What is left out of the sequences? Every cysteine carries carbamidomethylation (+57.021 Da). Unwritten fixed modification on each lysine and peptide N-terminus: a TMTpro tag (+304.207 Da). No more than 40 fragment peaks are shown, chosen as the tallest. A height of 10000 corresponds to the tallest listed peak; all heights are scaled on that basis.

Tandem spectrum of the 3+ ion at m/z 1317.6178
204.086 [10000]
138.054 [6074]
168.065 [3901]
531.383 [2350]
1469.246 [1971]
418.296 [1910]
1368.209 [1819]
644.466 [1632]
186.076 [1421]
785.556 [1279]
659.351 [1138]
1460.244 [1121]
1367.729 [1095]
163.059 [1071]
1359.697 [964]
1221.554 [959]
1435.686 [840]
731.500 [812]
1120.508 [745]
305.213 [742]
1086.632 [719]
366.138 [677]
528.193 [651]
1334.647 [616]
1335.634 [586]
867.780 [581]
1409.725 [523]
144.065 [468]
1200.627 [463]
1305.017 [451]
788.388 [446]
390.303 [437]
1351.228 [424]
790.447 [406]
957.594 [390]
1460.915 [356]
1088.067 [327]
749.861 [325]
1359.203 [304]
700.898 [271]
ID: IIISPEEN[+1216.4229]VTLTCTAENQLER
Probability correct: 90%
Elemental formula: C156[13C]7H273N31[15N]2O76S; Share of listed intensity explained: 78%; Bond coverage: 12 of 20; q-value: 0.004; Protein: CD166 antigen (ALCAM, Q13740); Position in protein: 473-493; Organism: Homo sapiens; Precursor neutral mass: 3949.832 Da
Interpreted peaks: HexNAc fragment at 138.054; HexNAc fragment at 144.065; HexNAc-2H2O at 168.065; HexNAc-H2O at 186.076; HexNAc at 204.086; intact tag at 305.213; HexHexNAc at 366.138; a1 at 390.303; b1 at 418.296; Hex2HexNAc at 528.193; b2 at 531.383; b3 at 644.466; y5 at 659.351; b4 at 731.500; y6 at 788.388; b6 at 957.594; b7 at 1086.632; y9 at 1120.508; y10 at 1221.554; y11 at 1334.647; Y0^2 at 1367.729; y12 at 1435.686; Y1^2 at 1469.246

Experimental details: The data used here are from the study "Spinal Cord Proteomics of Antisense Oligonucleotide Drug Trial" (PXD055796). Species sampled: Homo sapiens. Sample details: run type: fraction series; material: spinal cord tissue; extract: high-pH reversed-phase peptide fraction; fraction: 62. The protease here was trypsin. These are HCD spectra acquired on Orbitrap Astral.